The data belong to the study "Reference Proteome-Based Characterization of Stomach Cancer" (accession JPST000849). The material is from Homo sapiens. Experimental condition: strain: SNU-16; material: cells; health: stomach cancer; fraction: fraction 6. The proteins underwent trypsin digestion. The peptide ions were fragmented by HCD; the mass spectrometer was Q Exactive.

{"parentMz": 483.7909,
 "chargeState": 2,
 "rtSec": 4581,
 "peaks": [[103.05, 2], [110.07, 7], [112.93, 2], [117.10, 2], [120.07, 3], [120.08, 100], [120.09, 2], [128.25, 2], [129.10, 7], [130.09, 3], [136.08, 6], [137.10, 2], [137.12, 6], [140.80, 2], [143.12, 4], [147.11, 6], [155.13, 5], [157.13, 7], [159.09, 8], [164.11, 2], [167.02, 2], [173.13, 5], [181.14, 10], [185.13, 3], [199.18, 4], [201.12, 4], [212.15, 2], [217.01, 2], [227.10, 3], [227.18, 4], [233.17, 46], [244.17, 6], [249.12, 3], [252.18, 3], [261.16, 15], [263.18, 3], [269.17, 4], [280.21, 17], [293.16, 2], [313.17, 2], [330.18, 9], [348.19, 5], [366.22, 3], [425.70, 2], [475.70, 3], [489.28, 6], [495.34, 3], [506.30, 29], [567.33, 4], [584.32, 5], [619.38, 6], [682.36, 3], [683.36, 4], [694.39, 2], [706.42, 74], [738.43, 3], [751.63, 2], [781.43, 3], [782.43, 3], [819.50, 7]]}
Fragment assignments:
181.14,y1
280.21,y2
506.30,y4
706.42,y6
819.50,y7
261.16,b2
348.19,b3
164.11,y1-NH3
263.18,y2-NH3
489.28,y4-NH3
330.18,b3-H2O
233.17,a2
173.13,internal LS-CO
201.12,internal LS
227.10,internal PE
120.08,F immonium
Best hit: FLSLPEVR(+6) (high)
Theoretical neutral mass: 965.5641 Da; Mass error: +3.2 ppm; Bonds covered: 6 of 7; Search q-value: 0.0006; Protein match: Probable serine carboxypeptidase CPVL (CPVL, Q9H3G5); Protein positions: 332-339; Measured neutral mass: 965.567 Da